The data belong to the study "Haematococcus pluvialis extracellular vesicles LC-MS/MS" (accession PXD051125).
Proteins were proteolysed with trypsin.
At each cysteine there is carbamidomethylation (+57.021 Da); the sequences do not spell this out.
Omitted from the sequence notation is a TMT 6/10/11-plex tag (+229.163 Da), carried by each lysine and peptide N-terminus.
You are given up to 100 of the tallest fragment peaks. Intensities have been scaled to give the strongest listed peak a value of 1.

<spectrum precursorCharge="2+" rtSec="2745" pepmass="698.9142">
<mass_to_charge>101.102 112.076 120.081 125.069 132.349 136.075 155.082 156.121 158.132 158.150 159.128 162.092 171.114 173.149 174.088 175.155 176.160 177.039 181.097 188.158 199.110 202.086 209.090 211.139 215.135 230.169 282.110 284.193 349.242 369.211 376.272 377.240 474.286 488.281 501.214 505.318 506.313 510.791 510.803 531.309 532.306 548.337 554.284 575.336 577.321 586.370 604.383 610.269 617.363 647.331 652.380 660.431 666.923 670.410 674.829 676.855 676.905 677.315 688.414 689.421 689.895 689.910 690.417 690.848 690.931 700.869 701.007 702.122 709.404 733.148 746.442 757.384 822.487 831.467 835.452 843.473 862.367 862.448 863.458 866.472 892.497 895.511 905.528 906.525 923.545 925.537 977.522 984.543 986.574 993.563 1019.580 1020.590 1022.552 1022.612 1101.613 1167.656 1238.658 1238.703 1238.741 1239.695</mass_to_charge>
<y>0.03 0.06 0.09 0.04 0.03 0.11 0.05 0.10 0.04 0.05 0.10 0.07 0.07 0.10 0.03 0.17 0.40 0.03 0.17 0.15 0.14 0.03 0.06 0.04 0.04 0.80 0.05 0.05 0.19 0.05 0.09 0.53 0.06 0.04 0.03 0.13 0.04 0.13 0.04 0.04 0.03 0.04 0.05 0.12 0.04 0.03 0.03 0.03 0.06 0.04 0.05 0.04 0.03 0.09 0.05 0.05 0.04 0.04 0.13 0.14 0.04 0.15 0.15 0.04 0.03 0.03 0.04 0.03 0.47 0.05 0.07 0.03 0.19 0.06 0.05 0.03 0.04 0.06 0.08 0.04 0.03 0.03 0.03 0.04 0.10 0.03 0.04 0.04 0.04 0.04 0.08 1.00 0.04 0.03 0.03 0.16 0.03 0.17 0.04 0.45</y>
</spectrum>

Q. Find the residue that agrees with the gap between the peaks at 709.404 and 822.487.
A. Observed 113.083, residue mass 113.084, matched to leucine or isoleucine (L/I).

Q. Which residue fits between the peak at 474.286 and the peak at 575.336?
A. Gap: 101.050 | Match: threonine (T) | Residue mass: 101.048

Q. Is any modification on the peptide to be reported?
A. No, nothing to report.

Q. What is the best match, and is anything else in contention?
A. FPTIGFEK
Match probability: 0.99
Not ruled out: none in contention

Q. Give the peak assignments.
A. immonium F = 120.081, cleaved tag = 230.169, a1 = 349.242, int PTIG = 369.211, y1 = 376.272, b1 = 377.240, b2 = 474.286, y2-NH3 = 488.281, y2 = 505.318, y7++ = 510.803, b3 = 575.336, y3 = 652.380, b4-H2O = 670.410, b4 = 688.414, prec-H2O++ = 689.910, prec-H2O++ M+1 = 690.417, y4 = 709.404, y5 = 822.487, b6 = 892.497, y6-H2O = 905.528, y6-NH3 = 906.525, y6 = 923.545, y7 = 1020.590

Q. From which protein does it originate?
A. glycine hydroxymethyltransferase (HaLaN_14894, A0A699Z6E5, Haematococcus lacustris), residues 444 to 451.

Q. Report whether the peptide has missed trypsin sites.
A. No.

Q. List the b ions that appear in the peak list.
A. b1, b2, b3, b4 and b6.